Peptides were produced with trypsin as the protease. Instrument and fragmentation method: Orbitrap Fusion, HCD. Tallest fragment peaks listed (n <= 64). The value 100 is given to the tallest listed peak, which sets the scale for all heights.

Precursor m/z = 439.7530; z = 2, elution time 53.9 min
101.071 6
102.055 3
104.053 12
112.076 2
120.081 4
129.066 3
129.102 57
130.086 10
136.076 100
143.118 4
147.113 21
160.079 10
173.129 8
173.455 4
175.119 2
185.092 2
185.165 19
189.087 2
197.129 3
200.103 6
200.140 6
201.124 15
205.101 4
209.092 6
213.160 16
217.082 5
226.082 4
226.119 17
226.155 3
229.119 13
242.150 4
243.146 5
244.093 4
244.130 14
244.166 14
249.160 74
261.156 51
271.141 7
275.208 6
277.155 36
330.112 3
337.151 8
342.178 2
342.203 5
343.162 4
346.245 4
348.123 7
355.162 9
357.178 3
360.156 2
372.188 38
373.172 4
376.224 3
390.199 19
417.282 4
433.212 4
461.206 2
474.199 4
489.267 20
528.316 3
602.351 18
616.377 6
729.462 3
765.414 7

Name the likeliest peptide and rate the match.
IYLVENK (99%)

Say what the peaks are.
102.055: Imm-E; 129.102: y1-18; 130.086: y1-17; 136.076: Imm-Y; 147.113: y1; 185.165: LV-28 internal; 201.124: VE-28 internal; 213.160: LV internal; 226.082: EN-18 internal; 229.119: VE internal; 243.146: y2-18; 244.093: EN internal; 244.130: y2-17; 249.160: a2; 261.156: y2; 277.155: b2; 342.203: LVE internal; 343.162: VEN internal; 372.188: y3-18; 373.172: y3-17; 376.224: YLV internal; 390.199: y3; 489.267: y4; 602.351: y5; 765.414: y6

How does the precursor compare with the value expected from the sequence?
The calculated m/z is 439.7527, so the error is +0.6 ppm.

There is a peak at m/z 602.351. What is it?
The peak at m/z 602.351 is the ion y5, which here means the last 5 residues (LVENK), charge 1+.